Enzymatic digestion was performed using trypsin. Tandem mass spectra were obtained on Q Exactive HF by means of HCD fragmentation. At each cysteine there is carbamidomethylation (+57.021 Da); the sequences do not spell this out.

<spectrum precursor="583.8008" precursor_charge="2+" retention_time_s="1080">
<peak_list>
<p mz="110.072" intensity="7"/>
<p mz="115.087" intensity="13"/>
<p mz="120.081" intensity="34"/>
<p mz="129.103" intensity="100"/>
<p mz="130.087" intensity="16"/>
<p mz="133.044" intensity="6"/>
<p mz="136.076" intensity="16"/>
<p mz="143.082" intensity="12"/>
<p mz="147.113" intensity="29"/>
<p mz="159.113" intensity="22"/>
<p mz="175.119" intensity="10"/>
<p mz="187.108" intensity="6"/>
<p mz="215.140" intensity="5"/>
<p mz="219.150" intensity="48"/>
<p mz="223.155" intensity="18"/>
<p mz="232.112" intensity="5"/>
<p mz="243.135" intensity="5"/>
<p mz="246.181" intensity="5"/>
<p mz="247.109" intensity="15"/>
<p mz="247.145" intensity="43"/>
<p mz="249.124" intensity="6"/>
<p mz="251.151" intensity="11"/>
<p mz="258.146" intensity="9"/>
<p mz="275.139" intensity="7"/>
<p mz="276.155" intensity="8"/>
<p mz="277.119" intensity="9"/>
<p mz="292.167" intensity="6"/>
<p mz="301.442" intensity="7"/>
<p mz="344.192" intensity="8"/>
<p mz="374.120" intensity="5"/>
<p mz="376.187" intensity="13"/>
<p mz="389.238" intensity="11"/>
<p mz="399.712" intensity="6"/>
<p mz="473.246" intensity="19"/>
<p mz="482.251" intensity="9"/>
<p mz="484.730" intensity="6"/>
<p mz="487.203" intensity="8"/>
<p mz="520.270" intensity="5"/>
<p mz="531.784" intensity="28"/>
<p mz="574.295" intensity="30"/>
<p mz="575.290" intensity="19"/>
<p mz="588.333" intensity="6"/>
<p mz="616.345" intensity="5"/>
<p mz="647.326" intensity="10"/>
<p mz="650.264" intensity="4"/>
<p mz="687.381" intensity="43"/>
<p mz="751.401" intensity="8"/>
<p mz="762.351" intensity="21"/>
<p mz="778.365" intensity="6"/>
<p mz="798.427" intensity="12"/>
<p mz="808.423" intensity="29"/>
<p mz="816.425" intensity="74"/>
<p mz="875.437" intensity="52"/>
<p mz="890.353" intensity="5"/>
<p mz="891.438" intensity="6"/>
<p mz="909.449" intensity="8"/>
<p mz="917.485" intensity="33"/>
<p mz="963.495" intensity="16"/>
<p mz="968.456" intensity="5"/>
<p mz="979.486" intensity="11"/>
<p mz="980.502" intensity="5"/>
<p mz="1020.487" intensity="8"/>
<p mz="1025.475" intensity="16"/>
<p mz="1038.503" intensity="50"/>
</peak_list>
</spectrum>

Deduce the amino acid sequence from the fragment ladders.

Since the precursor at m/z 583.8008 has charge 2+, its neutral mass is 1165.587 Da.

Start at 19.018 (water plus a proton) and follow the y series from the C-terminus:
y1 147.113: +128.095 = K
y2 276.155: +129.042 = E
y3 389.238: +113.083 = L/I
y5 647.326: +258.088 = a mass that would fit E + E
y6 762.351: +115.025 = D
y7 875.437: +113.086 = L/I
y8 1038.503: +163.066 = Y
Last y ion to whole peptide (MH+): 128.09 = K

The b-ion series, read from the N-terminus, with a start of 1.007 (one proton):
b2 292.167: +291.160 = possibly K + Y
b4 520.270: +228.103 = possibly D + L/I, or E + V, or M + P, or N + N
b6 778.365: +258.095 = a mass that would fit E + E
b7 891.438: +113.073 = L/I
b8 1020.487: +129.049 = E
Last b ion to MH+ minus water: 128.10 = K

Combined: KYLD[258.095 Da]LEK. These steps give only the mass of each gap. Mass does not tell L from I, so L stands for either.

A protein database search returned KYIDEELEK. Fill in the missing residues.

Gap 258.095 -> EE (258.085)
Total: 1165.587 Da calculated, 1165.587 Da from the precursor.

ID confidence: 0.99
Fragment matches: 147.113 is y1, 276.155 is y2, 389.238 is y3, 647.326 is y5, 762.351 is y6, 875.437 is y7, 1038.503 is y8, 292.167 is b2, 520.270 is b4, 778.365 is b6, 891.438 is b7, 1020.487 is b8, 129.103 is y1-H2O, 130.087 is y1-NH3, 258.146 is y2-H2O, 275.139 is b2-NH3, 575.290 is parent-NH3²⁺, 374.120 is DEE internal, 487.203 is IDEE internal, 136.076 is immonium Y